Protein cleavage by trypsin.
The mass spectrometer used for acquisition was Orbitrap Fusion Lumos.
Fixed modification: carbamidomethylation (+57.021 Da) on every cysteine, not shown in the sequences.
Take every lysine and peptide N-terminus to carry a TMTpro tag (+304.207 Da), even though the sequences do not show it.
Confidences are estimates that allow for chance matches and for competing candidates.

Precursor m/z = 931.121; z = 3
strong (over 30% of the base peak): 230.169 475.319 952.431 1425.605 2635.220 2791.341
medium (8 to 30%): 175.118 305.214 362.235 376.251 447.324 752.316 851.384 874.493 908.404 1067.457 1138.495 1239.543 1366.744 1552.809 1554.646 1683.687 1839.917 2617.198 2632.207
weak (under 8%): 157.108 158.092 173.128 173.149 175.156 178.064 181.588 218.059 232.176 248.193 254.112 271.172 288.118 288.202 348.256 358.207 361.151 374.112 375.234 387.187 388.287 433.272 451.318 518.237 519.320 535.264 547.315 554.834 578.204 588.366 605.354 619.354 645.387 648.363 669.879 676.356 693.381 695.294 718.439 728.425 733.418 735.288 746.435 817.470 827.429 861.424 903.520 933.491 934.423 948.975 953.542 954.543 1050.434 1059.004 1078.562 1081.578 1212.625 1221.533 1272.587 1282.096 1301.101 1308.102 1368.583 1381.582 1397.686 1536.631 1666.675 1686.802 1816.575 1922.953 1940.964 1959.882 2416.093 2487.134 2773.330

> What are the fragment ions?
952.43 = y(8) | 2791.34 = parent | 1425.61 = y(13) | 752.32 = y(6) | 175.12 = y(1) | 1239.54 = y(11) | 305.21 = cleaved tag | 1067.46 = y(9) | 1554.65 = y(14) | 1138.50 = y(10) | 376.25 = b(1) | 851.38 = y(7) | 1839.92 = b(12) | 1366.74 = b(7) | 1552.81 = b(9) | 1683.69 = y(15) | 375.23 = y(3) | 676.36 = b(4) | 2416.09 = y(19) | 288.20 = y(2) | 735.29 = y(6)-NH3 | 348.26 = a(1) | 619.35 = b(6)(2+) | 1368.58 = y(12) | 1940.96 = b(13) | 547.32 = b(3) | 158.09 = y(1)-NH3 | 2487.13 = b(18)-NH3 | 535.26 = y(4) | 1050.43 = y(9)-NH3 | 271.17 = y(2)-NH3 | 518.24 = y(4)-NH3 | 1922.95 = b(13)-H2O | 433.27 = b(2) | 648.36 = a(4) | 695.29 = y(5) | 827.43 = b(10)(2+) | 934.42 = y(8)-H2O | 1536.63 = y(14)-H2O | 554.83 = b(5)(2+) | 519.32 = a(3) | 1221.53 = y(11)-H2O | 218.06 = int. GC | 1666.68 = y(15)-NH3 | 361.15 = int. CSL | 157.11 = y(1)-H2O | 733.42 = int. GNEK | 288.12 = int. GET | 387.19 = int. ADTV | 358.21 = y(3)-NH3

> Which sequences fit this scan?
AGNEKEEGETADTVGCCSLR (confidence 0.99)

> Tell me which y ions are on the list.
y1, y2, y3, y4, y5, y6, y7, y8, y9, y10, y11, y12, y13, y14, y15 and y19.

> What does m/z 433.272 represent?
That peak, m/z 433.272, is b(2): the first 2 residues (AG), charge 1+.